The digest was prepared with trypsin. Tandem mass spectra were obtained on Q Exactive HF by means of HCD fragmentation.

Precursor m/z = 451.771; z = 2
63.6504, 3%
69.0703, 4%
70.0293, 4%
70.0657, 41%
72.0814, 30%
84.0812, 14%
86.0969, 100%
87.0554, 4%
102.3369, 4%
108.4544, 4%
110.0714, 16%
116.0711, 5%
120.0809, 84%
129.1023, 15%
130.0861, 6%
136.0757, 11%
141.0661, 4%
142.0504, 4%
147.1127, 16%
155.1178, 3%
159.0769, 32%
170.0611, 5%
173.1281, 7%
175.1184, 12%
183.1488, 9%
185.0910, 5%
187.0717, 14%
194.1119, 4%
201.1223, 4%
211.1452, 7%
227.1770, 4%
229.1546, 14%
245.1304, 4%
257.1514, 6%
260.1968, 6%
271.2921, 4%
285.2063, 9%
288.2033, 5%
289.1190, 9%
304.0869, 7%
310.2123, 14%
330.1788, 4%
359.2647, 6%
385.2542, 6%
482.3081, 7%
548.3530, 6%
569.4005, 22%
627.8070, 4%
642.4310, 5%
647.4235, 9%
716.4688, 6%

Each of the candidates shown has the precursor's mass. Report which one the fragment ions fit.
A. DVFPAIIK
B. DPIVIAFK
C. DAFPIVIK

DAFPIVIK, listed as C.

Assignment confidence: 95%
Peak annotations: imm L/I (86.0969), imm F (120.0809), imm P (70.0657), a2 (159.0769), imm V (72.0814), y5 (569.4005), y1 (147.1127), y1-H2O (129.1023), b2 (187.0717), int(PIV) (310.2123), imm K-NH3 (84.0812), y5++ (285.2063), int(PI-CO) (183.1488), int(PI) (211.1452), y2 (260.1968), y1-NH3 (130.0861), y3 (359.2647), y6 (716.4688), int(FP) (245.1304)